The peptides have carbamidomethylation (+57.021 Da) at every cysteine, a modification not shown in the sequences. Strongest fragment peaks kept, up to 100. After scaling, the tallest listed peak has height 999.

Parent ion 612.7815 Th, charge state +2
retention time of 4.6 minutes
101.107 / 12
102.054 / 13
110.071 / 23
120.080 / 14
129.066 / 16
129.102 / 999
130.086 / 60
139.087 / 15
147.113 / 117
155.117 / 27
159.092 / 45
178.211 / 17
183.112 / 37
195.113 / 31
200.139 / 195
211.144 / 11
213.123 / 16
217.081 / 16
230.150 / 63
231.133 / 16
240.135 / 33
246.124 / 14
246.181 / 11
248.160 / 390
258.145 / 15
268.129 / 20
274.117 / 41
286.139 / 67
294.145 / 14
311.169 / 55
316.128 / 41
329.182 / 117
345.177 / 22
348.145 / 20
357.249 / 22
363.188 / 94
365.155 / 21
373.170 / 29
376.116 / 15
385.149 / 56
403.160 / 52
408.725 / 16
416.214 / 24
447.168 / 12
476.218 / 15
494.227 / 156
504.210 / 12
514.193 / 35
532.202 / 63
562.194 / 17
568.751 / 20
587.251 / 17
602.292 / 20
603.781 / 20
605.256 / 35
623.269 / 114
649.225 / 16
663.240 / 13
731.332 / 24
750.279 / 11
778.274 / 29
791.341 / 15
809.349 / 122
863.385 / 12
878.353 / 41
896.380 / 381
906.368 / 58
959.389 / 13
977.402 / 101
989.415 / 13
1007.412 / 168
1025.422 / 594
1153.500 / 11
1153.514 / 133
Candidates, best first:
  AKESWEMDTK | 0.99
Precursor mass error: -0.6 ppm
Bond coverage: 9 of 9
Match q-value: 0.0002
Neutral mass: 1223.548 Da
Fragment ions: 129.102 -> y1-H2O; 1025.422 -> y8; 248.160 -> y2; 896.380 -> y7; 200.139 -> b2; 1007.412 -> y8-H2O; 494.227 -> y4; 1153.514 -> y9; 809.349 -> y6; 147.113 -> y1; 329.182 -> b3; 623.269 -> y5; 977.402 -> b8; 363.188 -> y3; 230.150 -> y2-H2O; 532.202 -> internal-ESWE; 130.086 -> y1-NH3; 385.149 -> internal-ESW-H2O; 311.169 -> b3-H2O; 403.160 -> internal-ESW; 159.092 -> imm. W; 316.128 -> internal-WE; 274.117 -> internal-SW; 183.112 -> b2-NH3; 605.256 -> y5-H2O; 240.135 -> internal-KE-H2O; 731.332 -> b6; 416.214 -> b4; 345.177 -> y3-H2O; 602.292 -> b5; 603.781 -> parent-H2O^2; 568.751 -> y9-NH3^2; 562.194 -> internal-WEMD; 231.133 -> y2-NH3; 217.081 -> internal-ES; 376.116 -> internal-EMD; 258.145 -> internal-KE; 476.218 -> y4-H2O; 791.341 -> y6-H2O; 246.124 -> internal-SW-CO; 959.389 -> b8-H2O; 102.054 -> imm. E; 101.107 -> imm. K; 504.210 -> y8-H2O^2; 447.168 -> internal-WEM

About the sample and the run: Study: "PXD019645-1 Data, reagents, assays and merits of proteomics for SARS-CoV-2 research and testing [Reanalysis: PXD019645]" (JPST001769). Proteins were proteolysed with trypsin. MS used: Orbitrap Fusion Lumos.